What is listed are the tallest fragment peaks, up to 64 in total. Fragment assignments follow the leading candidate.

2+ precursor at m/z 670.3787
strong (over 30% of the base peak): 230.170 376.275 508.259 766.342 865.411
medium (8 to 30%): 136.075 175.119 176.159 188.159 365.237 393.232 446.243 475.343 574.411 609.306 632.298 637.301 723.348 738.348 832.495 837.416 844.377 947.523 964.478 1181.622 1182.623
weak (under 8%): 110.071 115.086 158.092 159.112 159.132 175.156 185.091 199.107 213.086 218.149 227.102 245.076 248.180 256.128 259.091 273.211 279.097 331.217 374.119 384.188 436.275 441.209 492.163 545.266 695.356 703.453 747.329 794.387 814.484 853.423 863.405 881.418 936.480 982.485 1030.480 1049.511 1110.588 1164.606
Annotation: 376.275 [y1 +K[TMT6plex]], 475.343 [y2 +V], 574.411 [y3 +V], 703.453 [y4 +E], 832.495 [y5 +E], 947.523 [y6 +D], 393.232 [b1 +[TMT6plex]-Y], 508.259 [b2 +D], 637.301 [b3 +E], 766.342 [b4 +E], 865.411 [b5 +V], 964.478 [b6 +V], 814.484 [y5-H2O], 365.237 [a1], 609.306 [a3], 738.348 [a4], 837.416 [a5], 936.480 [a6], 245.076 [int. DE], 259.091 [int. EE], 374.119 [int. DEE], 136.075 [immonium Y], 230.170 [cleaved tag]
Top hit: [TMT6plex]-YDEEVVK[TMT6plex]
Posterior probability: 99%
Error: -0.6 ppm
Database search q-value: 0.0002
Observed mass: 1338.743 Da
Likely also present: [TMT6plex]-TDYNASVSVPDSSGPER, charge 3, m/z 670.66; its peaks: 175.119 [y1], 446.243 [b2], 545.266 [y5], 632.298 [y6], 723.348 [b4], 747.329 [y7], 794.387 [b5], 844.377 [y8], 881.418 [b6], 1030.480 [y10]

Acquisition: The origin of the sample is Homo sapiens. Recorded for this sample: strain: KKU-100; material: biliary tract cancer cells; extract: whole proteome. Proteolytic enzyme: trypsin. Analysis was carried out on Q Exactive.